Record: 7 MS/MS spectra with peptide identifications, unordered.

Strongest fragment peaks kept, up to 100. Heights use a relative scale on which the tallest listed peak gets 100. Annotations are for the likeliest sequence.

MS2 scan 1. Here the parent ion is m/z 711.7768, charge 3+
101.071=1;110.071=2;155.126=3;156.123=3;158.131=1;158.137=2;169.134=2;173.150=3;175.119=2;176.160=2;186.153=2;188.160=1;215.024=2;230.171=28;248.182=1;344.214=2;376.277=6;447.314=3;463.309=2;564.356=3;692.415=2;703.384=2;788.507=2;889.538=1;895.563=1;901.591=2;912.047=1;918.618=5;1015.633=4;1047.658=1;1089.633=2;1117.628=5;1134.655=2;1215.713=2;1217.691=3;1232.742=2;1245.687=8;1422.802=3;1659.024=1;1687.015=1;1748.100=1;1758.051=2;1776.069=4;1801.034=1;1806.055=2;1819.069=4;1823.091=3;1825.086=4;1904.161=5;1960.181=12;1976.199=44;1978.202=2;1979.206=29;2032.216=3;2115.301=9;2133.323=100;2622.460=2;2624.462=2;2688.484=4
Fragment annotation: y1 376.277 | y2 447.314 | y4 918.618 | y5 1047.658 | y7 1232.742 | y10^2+ 895.563 | b1 344.214 | b3 788.507 | b4 901.591 | b5 1015.633 | b7 1215.713 | b9 1687.015 | b10 1758.051 | a9 1659.024 | prec 2133.323 | tag ion 230.171
Possible identities:
1. [TMT6plex]-NSK[TMT6plex]INAENK[TMT6plex]AK[TMT6plex] (0.90)

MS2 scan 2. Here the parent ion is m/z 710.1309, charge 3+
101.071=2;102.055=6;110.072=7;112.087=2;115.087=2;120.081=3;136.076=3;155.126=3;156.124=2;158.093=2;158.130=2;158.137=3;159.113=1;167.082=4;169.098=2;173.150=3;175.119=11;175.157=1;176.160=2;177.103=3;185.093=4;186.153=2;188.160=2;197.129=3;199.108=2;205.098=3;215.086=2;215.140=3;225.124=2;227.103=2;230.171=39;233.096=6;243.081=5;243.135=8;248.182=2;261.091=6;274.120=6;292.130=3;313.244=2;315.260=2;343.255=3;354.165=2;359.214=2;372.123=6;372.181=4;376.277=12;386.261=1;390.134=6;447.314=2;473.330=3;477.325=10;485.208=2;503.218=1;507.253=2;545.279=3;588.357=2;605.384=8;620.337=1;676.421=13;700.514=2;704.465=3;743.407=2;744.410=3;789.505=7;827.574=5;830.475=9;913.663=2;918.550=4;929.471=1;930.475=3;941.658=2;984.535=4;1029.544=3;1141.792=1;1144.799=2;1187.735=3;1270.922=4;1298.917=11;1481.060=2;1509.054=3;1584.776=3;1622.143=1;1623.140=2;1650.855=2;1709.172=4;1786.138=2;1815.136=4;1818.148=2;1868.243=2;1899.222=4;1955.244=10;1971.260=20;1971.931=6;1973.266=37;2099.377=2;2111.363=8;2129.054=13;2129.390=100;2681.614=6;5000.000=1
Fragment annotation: y1 175.119 | y5 507.253 | y6 620.337 | y8 830.475 | y9 1187.735 | y12 1786.138 | b1 343.255 | b2 700.514 | b4 941.658 | b5 1298.917 | b7 1509.054 | b8 1622.143 | b9 1709.172 | y1-17 158.093 | a1 315.260 | a4 913.663 | a5 1270.922 | a7 1481.060 | prec-17^3+ 704.465 | immonium Q 101.071 | immonium R-17 112.087 | tag ion 230.171 | b8 iso1 1623.140
Possible identities:
1. [TMT6plex]-IK[TMT6plex]QIK[TMT6plex]PLLSASSR (0.90)

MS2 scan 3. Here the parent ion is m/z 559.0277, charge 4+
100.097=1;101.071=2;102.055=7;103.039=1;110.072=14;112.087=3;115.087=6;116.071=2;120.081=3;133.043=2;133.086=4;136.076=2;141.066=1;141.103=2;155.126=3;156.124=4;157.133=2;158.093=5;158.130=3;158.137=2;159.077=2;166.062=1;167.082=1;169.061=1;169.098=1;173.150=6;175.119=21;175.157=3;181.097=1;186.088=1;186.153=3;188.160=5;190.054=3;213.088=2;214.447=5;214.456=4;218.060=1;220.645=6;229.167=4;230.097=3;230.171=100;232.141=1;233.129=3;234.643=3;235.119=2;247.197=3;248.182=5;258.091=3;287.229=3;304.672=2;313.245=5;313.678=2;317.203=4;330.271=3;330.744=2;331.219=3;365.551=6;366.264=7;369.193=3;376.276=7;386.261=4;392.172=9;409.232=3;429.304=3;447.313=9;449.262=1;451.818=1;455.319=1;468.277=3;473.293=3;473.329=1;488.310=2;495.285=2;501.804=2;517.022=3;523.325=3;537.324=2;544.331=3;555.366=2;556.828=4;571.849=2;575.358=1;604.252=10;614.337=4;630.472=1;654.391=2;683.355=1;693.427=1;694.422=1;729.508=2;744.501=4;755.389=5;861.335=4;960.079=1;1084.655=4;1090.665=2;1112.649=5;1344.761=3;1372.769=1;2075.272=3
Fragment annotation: y1 175.119 | y2 232.141 | y3 392.172 | y5 604.252 | y7 861.335 | b1 331.219 | b2 468.277 | b2^2+ 234.643 | b4^2+ 313.678 | b5 755.389 | b6 1112.649 | b6^2+ 556.828 | b8 1372.769 | y1-17 158.093 | b4-18^2+ 304.672 | b5-18^2+ 369.193 | a6 1084.655 | int(GEK[TMT6plex]) 544.331 | immonium E 102.055 | immonium H 110.072 | immonium R-17 112.087 | immonium C(cam) 133.043 | immonium Y 136.076 | tag ion 230.171
Possible identities:
1. [TMT6plex]-THTGEK[TMT6plex]PYPC[Carbamidomethyl]PDC[Carbamidomethyl]GR (0.99)

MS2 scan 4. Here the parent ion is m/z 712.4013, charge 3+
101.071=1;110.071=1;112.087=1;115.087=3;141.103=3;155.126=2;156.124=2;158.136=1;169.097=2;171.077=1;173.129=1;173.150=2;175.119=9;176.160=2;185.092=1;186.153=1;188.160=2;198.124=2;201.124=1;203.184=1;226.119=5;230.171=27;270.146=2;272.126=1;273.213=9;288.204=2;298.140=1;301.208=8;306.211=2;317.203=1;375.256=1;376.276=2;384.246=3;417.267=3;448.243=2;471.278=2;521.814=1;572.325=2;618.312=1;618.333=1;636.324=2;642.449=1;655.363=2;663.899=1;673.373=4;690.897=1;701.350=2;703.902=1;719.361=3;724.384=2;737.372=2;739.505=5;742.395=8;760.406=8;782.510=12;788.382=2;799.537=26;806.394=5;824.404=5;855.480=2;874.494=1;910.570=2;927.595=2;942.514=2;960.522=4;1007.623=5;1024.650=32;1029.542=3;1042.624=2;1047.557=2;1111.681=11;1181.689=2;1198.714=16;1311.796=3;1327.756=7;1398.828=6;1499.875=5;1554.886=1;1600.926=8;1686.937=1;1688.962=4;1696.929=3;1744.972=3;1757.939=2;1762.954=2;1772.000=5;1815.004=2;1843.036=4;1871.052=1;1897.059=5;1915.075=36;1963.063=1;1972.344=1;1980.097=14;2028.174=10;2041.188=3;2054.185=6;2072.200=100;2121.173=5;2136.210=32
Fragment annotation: y1 175.119 | y2 288.204 | y5 799.537 | y6 927.595 | y7 1024.650 | y8 1111.681 | y9 1198.714 | y10 1311.796 | y11 1398.828 | y12 1499.875 | y13 1600.926 | b1 301.208 | b2 448.243 | b4 636.324 | b5 737.372 | b6 824.404 | y5-17 782.510 | y6-17 910.570 | y7-17 1007.623 | y9-17 1181.689 | b2-64 384.246 | b3-64 471.278 | b4-64 572.325 | b4-18 618.312 | b5-64 673.373 | b5-18 719.361 | b6-64 760.406 | b6-18 806.394 | b8-64 960.522 | b9-64 1047.557 | a1 273.213 | int(SSP) 272.126 | immonium Q 101.071 | immonium R-17 112.087 | tag ion 230.171
Possible identities:
1. [TMT6plex]-AM[Oxidation]STTSISSPQPGK[TMT6plex]LR (0.99)

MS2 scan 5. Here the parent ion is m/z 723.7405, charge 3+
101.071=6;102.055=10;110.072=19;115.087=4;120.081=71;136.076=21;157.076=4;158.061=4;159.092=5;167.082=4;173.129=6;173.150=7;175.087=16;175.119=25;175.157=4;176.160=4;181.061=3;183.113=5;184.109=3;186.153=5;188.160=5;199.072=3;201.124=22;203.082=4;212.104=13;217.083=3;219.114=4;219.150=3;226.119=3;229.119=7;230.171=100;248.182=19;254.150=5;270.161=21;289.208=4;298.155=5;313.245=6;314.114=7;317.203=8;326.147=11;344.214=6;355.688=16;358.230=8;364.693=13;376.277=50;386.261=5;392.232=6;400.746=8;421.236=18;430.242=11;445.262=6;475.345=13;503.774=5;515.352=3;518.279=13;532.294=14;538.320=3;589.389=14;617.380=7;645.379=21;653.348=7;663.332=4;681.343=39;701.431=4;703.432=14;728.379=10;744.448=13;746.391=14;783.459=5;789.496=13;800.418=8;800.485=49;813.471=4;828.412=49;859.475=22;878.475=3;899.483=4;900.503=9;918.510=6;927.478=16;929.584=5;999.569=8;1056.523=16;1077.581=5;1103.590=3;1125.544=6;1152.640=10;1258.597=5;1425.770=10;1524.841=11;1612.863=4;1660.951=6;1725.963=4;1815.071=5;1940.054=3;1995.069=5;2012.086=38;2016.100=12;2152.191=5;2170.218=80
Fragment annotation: y1 175.119 | y4 789.496 | y7 1152.640 | y10 1425.770 | y11 1524.841 | b1 317.203 | b2 445.262 | b3 532.294 | b4 645.379 | b5 744.448 | b7 918.510 | y2-17 515.352 | y3-17 701.431 | b6-18 813.471 | b7-18 900.503 | b8-18 999.569 | a1 289.208 | a4 617.380 | immonium Q 101.071 | immonium E 102.055 | immonium F 120.081 | immonium W 159.092 | tag ion 230.171
Possible identities:
1. [TMT6plex]-SQSIVSSVFSEAWK[TMT6plex]R (0.99)

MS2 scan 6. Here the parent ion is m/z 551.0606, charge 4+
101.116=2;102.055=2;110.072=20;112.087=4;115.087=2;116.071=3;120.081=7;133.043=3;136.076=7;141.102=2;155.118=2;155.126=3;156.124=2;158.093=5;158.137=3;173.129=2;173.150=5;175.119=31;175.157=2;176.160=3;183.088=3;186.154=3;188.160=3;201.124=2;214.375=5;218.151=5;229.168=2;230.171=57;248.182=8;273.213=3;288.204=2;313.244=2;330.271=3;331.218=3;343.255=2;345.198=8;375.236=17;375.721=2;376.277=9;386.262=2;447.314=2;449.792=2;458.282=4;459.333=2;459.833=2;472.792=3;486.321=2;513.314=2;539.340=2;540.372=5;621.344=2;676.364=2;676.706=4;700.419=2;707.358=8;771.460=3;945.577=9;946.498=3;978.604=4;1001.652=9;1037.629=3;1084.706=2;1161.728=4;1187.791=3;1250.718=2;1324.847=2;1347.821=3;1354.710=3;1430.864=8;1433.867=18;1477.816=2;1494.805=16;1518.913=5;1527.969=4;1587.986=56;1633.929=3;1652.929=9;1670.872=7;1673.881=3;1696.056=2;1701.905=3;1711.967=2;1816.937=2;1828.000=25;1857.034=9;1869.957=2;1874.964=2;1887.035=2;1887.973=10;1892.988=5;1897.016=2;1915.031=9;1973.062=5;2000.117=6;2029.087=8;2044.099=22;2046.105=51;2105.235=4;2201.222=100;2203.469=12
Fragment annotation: y1 175.119 | y2 288.204 | y3 375.236 | y11 1857.034 | b1 345.198 | b2 458.282 | b3 621.344 | b4 978.604 | b7 1354.710 | b8 1711.967 | y1-17 158.093 | b10-17 1897.016 | prec 2201.222 | immonium E 102.055 | immonium R-17 112.087 | immonium C(cam) 133.043 | immonium Y 136.076 | tag ion 230.171
Possible identities:
1. [TMT6plex]-DLYK[TMT6plex]C[Carbamidomethyl]SEK[TMT6plex]DSIR (0.90)

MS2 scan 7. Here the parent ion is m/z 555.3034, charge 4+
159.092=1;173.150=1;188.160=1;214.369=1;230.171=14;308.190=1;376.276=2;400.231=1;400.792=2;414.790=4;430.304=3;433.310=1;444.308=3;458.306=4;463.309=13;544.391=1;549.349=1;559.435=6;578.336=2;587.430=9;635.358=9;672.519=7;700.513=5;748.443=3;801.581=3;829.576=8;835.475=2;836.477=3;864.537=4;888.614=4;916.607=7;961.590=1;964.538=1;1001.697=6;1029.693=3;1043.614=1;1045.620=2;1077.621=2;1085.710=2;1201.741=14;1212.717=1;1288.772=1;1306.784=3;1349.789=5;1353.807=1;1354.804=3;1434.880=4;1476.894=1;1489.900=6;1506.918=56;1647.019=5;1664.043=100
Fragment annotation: y3 400.231 | b1 587.430 | b4 864.537 | b5 961.590 | b8 1212.717 | a1 559.435 | immonium W 159.092 | tag ion 230.171
Possible identities:
1. [TMT6plex]-K[TMT6plex]YGGPPPGWEGPHPQR (0.90)

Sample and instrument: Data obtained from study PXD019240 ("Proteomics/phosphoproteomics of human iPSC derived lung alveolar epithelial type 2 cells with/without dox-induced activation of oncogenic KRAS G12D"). Organism: Homo sapiens. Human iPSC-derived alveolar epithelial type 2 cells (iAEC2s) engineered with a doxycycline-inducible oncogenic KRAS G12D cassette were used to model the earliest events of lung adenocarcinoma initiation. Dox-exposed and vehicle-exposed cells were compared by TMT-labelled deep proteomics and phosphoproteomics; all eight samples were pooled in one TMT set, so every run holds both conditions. The enzyme used for digestion was trypsin. Source instrument: Q Exactive HF-X. These are deconvoluted peaks, so an ion of higher charge, the precursor included, can appear at its 1+ m/z.